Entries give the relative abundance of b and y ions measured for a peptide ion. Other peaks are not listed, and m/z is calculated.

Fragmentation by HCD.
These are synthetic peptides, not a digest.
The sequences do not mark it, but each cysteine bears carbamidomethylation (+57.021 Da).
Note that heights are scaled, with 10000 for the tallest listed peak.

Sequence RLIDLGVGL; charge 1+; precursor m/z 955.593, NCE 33
270.192=300 b2
383.277=700 b3
498.303=10000 b4
611.388=700 b5
668.409=400 b6
767.477=400 b7
824.499=600 b8

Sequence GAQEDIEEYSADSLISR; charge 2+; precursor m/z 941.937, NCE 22
129.066=400 b2
175.119=600 y1
257.124=1500 b3
262.151=3201 y2
375.235=2000 y3
386.167=1400 b4
488.319=700 y4
501.194=2200 b5
575.351=1600 y5
614.278=4500 b6
690.378=2100 y6
743.321=2300 b7
761.415=3201 y7
813.878=300 y14++
848.447=8101 y8
872.363=2900 b8
877.908=2200 y15++
913.426=300 y16++
1011.511=6699 y9
1035.427=2900 b9
1122.459=1500 b10
1140.553=5400 y10
1193.496=500 b11
1269.596=10000 y11
1308.523=500 b12
1382.680=2400 y12
1395.555=300 b13
1497.707=2400 y13
1508.639=600 b14
1621.723=1000 b15
1626.749=1899 y14

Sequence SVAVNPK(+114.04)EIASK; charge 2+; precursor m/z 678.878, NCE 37
147.113=1899 y1
187.108=10000 b2
234.145=1600 y2
258.145=10000 b3
305.182=1400 y3
357.213=600 b4
418.266=1300 y4
443.753=3000 y7++
470.248=900 b8++
500.775=400 y8++
547.309=2000 y5
789.446=1500 y6
886.499=8301 y7
1000.542=3501 y8
1099.611=1000 y9
1170.648=700 y10

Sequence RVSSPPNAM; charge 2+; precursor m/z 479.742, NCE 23
150.058=3701 y1
221.095=3501 y2
256.177=300 b2
264.150=1100 b5++
312.677=1700 b6++
343.209=700 b3
369.698=5400 b7++
405.217=10000 b8++
430.241=5098 b4
432.191=500 y4
527.294=700 b5
529.244=2200 y5
616.276=200 y6
738.389=8198 b7
809.426=5298 b8

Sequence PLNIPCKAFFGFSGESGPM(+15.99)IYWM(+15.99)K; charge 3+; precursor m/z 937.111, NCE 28
147.113=700 y1
211.144=2200 b2
294.148=1899 y2
325.187=10000 b3
438.271=5098 b4
447.747=200 b8++
480.228=3201 y3
500.735=1400 y7++
521.281=100 b9++
529.246=700 y8++
535.324=300 b5
572.762=700 y9++
594.815=100 b10++
623.326=200 b11++
643.291=3401 y4
695.354=500 b6
696.860=300 b12++
709.310=300 y12++
740.376=300 b13++
756.375=800 y5
823.449=200 b7
833.408=500 b15++
876.924=400 b16++
894.487=500 b8
903.410=300 y6
905.435=400 b17++
1000.463=1400 y7
1027.479=300 b19++
1041.555=1000 b9
1057.484=2200 y8
1084.021=200 b20++
1144.517=2300 y9
1165.553=200 b21++
1186.531=2400 y20++
1188.623=800 b10
1243.073=200 y21++
1245.645=800 b11
1273.559=500 y10
1300.095=500 y22++
1330.581=1300 y11
1392.713=600 b12
1417.613=1000 y12
1479.745=200 b13
1564.681=200 y13
1621.703=400 y14
1665.809=300 b15
1752.841=100 b16
1768.771=100 y15

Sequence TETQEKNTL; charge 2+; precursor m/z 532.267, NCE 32
132.102=1700 y1
231.098=10000 b2
233.150=1600 y2
332.145=1000 b3
347.193=300 y3
366.698=300 y6++
416.196=200 b7++
417.222=400 y7++
460.204=400 b4
466.720=400 b8++
475.287=2400 y4
589.246=600 b5
604.330=3101 y5
717.341=300 b6
732.389=1100 y6
831.384=1400 b7
833.436=5801 y7
932.432=800 b8
962.479=200 y8

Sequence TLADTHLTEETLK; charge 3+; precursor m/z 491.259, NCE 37
147.113=8799 y1
215.139=5298 b2
260.197=3799 y2
286.176=200 b3
361.245=3401 y3
401.203=200 b4
427.224=400 b8++
485.764=7300 y8++
490.287=2100 y4
536.288=3999 y9++
556.267=1500 b10++
593.801=1300 y10++
619.330=1801 y5
629.320=4500 y11++
639.310=2000 b6
685.862=600 y12++
720.377=10000 y6
752.394=400 b7
833.461=9600 y7
970.520=1899 y8
1071.568=600 y9
1111.527=500 b10
1186.595=300 y10

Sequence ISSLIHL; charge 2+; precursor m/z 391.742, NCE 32
132.102=400 y1
201.123=1000 b2
269.161=10000 y2
288.155=1100 b3
382.245=1300 y3
401.239=300 b4
495.329=400 y4
582.361=1000 y5
651.382=400 b6
669.393=2800 y6